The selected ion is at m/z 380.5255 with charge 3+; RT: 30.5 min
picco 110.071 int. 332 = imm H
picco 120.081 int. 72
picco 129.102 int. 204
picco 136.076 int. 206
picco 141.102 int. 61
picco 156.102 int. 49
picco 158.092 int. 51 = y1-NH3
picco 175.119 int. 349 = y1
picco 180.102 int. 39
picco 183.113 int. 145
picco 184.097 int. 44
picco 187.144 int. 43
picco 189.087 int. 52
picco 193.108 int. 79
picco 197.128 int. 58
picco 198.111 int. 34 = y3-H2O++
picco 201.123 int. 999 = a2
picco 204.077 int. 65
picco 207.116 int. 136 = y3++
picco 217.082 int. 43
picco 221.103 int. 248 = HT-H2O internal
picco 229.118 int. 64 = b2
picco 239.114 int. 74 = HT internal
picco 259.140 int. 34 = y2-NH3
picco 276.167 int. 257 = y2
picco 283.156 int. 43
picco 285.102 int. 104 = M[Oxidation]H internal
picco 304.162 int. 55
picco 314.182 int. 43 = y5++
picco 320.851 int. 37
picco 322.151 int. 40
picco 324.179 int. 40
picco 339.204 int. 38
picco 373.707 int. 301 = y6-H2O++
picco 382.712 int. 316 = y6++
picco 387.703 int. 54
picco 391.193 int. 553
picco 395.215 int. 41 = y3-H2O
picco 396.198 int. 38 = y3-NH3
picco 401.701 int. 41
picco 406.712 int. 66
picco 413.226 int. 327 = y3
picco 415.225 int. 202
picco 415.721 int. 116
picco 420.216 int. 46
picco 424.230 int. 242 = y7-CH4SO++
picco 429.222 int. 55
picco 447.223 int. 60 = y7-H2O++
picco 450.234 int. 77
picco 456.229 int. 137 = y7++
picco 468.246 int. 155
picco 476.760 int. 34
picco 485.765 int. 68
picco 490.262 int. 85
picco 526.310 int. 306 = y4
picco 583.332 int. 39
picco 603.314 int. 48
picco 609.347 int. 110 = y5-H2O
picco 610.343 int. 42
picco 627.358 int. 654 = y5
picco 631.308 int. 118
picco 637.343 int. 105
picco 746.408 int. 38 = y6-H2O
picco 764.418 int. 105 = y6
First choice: DLM[Oxidation]HTLHTR (0.99)
Chemical formula: C47H78N16O15S; Theoretical neutral mass: 1138.5553 Da; Share of listed intensity explained: 62%; Backbone bonds with an ion: 7 of 8; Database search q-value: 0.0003; Protein: Golgi-specific brefeldin A-resistance guanine nucleotide exchange factor 1 (GBF1, Q92538); Residues: 1501-1509; Observed mass: 1138.555 Da

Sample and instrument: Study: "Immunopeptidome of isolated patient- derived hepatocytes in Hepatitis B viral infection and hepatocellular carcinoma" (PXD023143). The sample was taken from Homo sapiens. Recorded for this sample: extract: HLA-I bound peptides (immunoprecipitation). There was no protease digestion in this experiment. Spectra from Orbitrap Fusion Lumos, fragmentation method HCD.